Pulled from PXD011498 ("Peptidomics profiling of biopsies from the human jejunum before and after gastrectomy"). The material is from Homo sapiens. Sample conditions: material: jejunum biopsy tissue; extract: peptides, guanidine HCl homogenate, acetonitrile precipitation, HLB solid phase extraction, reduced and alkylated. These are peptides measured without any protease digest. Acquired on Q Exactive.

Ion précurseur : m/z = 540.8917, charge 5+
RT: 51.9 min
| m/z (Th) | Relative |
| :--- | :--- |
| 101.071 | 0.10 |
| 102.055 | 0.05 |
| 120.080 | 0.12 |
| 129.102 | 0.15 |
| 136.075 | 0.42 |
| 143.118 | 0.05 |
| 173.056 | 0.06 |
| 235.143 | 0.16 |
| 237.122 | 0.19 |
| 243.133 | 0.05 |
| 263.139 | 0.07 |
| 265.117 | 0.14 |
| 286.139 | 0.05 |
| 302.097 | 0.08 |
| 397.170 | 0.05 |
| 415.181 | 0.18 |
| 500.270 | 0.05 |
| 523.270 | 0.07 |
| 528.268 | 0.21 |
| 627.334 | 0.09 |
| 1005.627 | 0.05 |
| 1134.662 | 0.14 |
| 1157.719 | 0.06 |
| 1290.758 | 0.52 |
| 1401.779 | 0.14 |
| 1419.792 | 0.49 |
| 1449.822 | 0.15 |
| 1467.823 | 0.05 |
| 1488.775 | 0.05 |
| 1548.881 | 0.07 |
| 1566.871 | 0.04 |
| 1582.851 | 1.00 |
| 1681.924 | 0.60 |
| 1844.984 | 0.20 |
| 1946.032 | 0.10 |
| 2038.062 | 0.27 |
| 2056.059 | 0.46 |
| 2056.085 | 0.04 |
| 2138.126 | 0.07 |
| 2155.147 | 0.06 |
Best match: IGDELVQTYVYEGVEAKRIFKKD
Estimated confidence: very strong
Modified residues: none
Formula: C123H194N30O38
Intensity explained: 79%
Bond coverage: 12 of 22
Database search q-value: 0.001
Protein: Fatty acid-binding protein, intestinal (FABP2, P12104)
Order not fixed by the main ion series: I1-D3, G13-V14, A16-D23
Peak labels: imm(Q) (101.071), imm(E) (102.055), imm(F) (120.080), imm(Y) (136.075), a2 (143.118), internal GD (173.056), internal YV-28 (235.143), internal TY-28 (237.122), internal EL (243.133), internal YV (263.139), internal TY (265.117), b3 (286.139), internal GDE (302.097), b4-18 (397.170), b4 (415.181), a5 (500.270), b5 (528.268), b6 (627.334), y8 (1005.627), y9 (1134.662), y11 (1290.758), y12-18 (1401.779), y12 (1419.792), y13 (1582.851), y14 (1681.924), y15 (1844.984), y16 (1946.032), y17-18 (2056.085), y18-18 (2155.147)